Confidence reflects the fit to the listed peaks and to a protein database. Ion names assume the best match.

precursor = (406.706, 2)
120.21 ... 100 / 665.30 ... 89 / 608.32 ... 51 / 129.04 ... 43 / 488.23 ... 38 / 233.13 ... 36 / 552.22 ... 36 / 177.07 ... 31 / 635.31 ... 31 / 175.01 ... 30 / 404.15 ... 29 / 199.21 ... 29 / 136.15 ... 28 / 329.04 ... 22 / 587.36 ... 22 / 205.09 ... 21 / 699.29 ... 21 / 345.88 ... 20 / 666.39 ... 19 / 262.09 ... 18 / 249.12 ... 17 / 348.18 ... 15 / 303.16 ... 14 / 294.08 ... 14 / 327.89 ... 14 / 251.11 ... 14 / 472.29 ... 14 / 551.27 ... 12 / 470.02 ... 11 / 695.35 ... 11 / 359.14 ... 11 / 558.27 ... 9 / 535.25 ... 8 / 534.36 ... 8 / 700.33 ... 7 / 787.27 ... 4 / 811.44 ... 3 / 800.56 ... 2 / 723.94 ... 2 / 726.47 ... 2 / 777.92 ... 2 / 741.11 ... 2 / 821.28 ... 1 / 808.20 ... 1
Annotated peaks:
y1	175.01
a2	177.07
b2	205.09
b3	262.09
y3	303.16
y4	404.15
y5-NH3	534.36
y5	551.27
y6	608.32
y7	665.30
y7 13C	666.39
Peptide: FGGFTGAR
Certainty: 0.99
Modified residues: none | Elemental formula: C37H53N11O10 | Theoretical neutral mass: 811.3977 Da | Cleavages seen: 6 of 7 | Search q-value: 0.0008 | Protein: Prepronociceptin (Pnoc, Q64387)

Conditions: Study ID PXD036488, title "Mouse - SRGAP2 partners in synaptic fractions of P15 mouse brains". Species: Mus musculus. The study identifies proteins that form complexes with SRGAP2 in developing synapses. Sample details: strain: Swiss; material: brain synaptic membrane fraction; time: postnatal day 15; extract: co-immunoprecipitation, on-bead tryptic digest. Proteolysis was carried out with trypsin. Instrument: Orbitrap Fusion (fragmentation by HCD). Low-resolution MS/MS; allow 0.5 m/z on fragment masses.